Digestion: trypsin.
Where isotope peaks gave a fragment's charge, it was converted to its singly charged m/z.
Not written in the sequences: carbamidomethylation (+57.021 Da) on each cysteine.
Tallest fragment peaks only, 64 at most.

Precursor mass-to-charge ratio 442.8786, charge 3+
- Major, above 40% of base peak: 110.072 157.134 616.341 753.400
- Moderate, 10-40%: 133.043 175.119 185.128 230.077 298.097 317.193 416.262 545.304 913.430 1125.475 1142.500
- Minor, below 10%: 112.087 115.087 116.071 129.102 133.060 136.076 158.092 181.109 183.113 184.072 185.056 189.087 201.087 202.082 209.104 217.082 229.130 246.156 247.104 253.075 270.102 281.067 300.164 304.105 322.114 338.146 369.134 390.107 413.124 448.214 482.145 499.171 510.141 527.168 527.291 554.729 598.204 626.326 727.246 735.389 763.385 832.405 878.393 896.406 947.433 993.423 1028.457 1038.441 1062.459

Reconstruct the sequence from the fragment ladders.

For precursor m/z 442.8786 and charge 3+: neutral mass 1325.614 Da.

y series, read from the C-terminus, beginning at water plus a proton (19.018):
y1 175.119: +156.101 = R
y2 246.156: +71.037 = A
y3 317.193: +71.037 = A
y4 416.262: +99.069 = V
y5 545.304: +129.042 = E
y6 616.341: +71.037 = A
y7 753.400: +137.059 = H
y8 913.430: +160.030 = C(+57.02)
y9 1028.457: +115.027 = D
y10 1142.500: +114.043 = N
Difference between MH+ and the last y ion: 184.12 = a mass that would fit A + L/I

Together the steps give [184.12 Da]NDCHAEVAAR, with each open stretch written as its mass.

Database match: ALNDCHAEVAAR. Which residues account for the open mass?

184.12 Da is AL, whose residues add up to 184.121.
The peptide's calculated mass is 1325.615 Da.

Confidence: confident
What each peak is: a2 (157.134), y6 (616.341), y7 (753.400), immonium H (110.072), y5 (545.304), y1 (175.119), y8 (913.430), y4 (416.262), y3 (317.193), b2 (185.128), immonium C(cam) (133.043), y10 (1142.500), internal CH (298.097), y10-NH3 (1125.475), internal ND (230.077), y9 (1028.457), y8-NH3 (896.406), y1-NH3 (158.092), internal HA (209.104), internal NDC (390.107), y3-NH3 (300.164), y2 (246.156), y2-NH3 (229.130), y5-H2O (527.291), internal ND-CO (202.082), internal CH-CO (270.102), internal NDCH (527.168), internal DCH (413.124), internal CHA (369.134), internal HA-CO (181.109), y8-H2O^2+ (448.214), internal HAE (338.146), internal AE (201.087), immonium R-NH3 (112.087), y7-H2O (735.389)